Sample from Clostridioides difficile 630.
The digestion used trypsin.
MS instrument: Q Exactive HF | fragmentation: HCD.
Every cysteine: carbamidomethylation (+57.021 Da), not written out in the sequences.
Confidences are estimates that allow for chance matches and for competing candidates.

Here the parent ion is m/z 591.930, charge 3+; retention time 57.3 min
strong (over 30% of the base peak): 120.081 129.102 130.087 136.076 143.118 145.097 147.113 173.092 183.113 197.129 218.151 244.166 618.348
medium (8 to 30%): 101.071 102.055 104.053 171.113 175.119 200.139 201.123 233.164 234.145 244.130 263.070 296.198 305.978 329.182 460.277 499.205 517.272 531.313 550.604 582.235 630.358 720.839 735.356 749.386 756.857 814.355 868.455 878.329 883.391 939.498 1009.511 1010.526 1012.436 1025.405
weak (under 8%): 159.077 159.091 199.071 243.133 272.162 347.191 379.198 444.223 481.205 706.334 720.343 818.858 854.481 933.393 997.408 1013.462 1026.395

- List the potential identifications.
  M[Oxidation]DTERDNFMSALEAK (prob. 0.99)

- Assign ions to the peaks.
  immonium E	102.055
immonium M	104.053
immonium F	120.081
y1-H2O	129.102
y1-NH3	130.087
y1	147.113
SA internal	159.077
b2-CH4SO	199.071
y2-H2O	200.139
y2-NH3	201.123
y2	218.151
LE internal	243.133
b2	263.070
SAL internal	272.162
y3-H2O	329.182
y3	347.191
y4	460.277
y5	531.313
y6	618.348
y7	749.386
b7	878.329
a8	997.408
b8	1025.405